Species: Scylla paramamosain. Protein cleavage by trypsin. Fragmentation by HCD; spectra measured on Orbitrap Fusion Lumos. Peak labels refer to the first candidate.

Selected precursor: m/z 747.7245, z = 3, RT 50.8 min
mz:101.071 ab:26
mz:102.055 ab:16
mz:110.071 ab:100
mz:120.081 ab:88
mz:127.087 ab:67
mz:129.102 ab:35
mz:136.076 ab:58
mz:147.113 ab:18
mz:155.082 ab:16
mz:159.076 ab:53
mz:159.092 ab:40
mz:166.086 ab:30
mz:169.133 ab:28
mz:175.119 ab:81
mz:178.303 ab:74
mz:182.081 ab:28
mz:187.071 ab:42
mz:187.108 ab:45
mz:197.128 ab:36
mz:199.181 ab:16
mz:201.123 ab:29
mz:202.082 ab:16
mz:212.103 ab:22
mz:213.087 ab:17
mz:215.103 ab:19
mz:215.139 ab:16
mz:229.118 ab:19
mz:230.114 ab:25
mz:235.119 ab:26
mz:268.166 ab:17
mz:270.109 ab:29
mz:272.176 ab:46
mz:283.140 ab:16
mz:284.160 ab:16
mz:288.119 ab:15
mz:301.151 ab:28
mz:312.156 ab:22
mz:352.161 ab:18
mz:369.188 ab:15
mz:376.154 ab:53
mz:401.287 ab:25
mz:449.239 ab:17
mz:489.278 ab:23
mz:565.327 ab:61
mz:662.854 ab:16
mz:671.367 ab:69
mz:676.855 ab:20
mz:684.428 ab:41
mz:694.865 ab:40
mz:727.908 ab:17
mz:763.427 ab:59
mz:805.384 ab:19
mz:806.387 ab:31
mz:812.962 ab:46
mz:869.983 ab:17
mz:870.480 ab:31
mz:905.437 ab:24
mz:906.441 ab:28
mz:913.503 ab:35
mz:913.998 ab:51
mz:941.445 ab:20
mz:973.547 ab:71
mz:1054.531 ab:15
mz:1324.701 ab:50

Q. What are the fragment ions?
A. y1 +R at 175.119, y3 +LI at 401.287, y8 at 973.547, y9^2 +R at 565.327, y11^2 +PD at 671.367, y12^2 +I at 727.908, y13^2 +A at 763.427, y14^2 +V at 812.962, y15^2 +N at 869.983, y16^2 +S at 913.503, b2 +DA at 187.071, b3 +T at 288.119, y11-NH3 at 1324.701, y11-NH3^2 at 662.854, b3-H2O at 270.109, a2 at 159.076, int. ATQ-H2O at 283.140, int. ATQ at 301.151, int. PDR at 369.188, immonium Q at 101.071, immonium E at 102.055, immonium F at 120.081, y15^2 M+1 at 870.480, y16^2 M+1 at 913.998

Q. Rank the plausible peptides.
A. DATQSNVAIPDRPAFQELIR
Match probability: 0.99

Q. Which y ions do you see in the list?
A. y1, y3, y8, y9, y11, y12, y13, y14, y15 and y16.

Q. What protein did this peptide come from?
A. Tyrosinase copper-binding domain-containing protein (O3P69_004988, A0AAW0UDF1), residues 532 to 551; it is shared, with other genes numbering 1.

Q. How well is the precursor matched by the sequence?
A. Calculated m/z: 747.7256; error: -1.5 ppm.

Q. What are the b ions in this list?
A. b2 and b3.